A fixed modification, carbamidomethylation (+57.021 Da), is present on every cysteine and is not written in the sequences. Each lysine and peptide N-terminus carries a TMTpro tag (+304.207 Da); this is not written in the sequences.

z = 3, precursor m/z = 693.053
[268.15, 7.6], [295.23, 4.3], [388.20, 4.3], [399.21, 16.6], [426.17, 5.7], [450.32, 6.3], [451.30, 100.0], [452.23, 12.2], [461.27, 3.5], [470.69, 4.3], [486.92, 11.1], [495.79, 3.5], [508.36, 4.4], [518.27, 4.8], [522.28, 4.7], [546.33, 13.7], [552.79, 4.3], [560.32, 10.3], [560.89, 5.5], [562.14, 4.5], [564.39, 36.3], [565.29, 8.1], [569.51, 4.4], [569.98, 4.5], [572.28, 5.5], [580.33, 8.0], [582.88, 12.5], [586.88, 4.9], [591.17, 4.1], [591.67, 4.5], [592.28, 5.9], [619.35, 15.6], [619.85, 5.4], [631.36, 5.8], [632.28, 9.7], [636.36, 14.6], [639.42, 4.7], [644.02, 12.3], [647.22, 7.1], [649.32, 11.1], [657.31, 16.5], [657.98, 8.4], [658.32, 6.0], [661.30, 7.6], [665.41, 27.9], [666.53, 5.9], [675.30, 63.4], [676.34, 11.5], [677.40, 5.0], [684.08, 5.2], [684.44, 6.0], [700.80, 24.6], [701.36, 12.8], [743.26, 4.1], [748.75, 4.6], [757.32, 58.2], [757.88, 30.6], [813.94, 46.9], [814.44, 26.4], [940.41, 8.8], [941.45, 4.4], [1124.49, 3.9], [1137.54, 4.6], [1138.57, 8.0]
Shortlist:
1. NEVGDDTFFAILK (99%)
Mods: only the fixed ones | Formula: C83[13C]14H151N17[15N]4O28 | Calculated monoisotopic mass: 2076.1389 Da | Matched intensity: 45% | Bond coverage: 6 of 12 | Taxon: Streptomyces formicae | Measured neutral mass: 2076.137 Da | Order taken from the database: N1-D6
Interpreted peaks: y1 = 451.30 | y1 M+1 = 452.23 | b7++ = 518.27 | y2-H2O = 546.33 | y2 = 564.39 | y2 M+1 = 565.29 | y7++ = 572.28 | b8-H2O++ = 582.88 | a3 = 619.35 | b9++ = 665.41 | b10++ = 700.80 | b11++ = 757.32 | b12++ = 813.94

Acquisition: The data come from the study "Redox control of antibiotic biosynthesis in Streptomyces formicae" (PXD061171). The analysed material came from Streptomyces formicae. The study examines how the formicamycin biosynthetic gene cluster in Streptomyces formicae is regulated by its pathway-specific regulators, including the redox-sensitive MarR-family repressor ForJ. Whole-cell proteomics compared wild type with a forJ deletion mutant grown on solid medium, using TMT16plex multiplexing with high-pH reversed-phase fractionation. Conditions of this sample: material: whole-cell biomass; medium: SFM agar; time: 5 days growth. Enzyme used for proteolysis: trypsin. Spectra from Orbitrap Eclipse, fragmentation method CID. Fragments were measured at unit resolution, so match them within 0.5 m/z.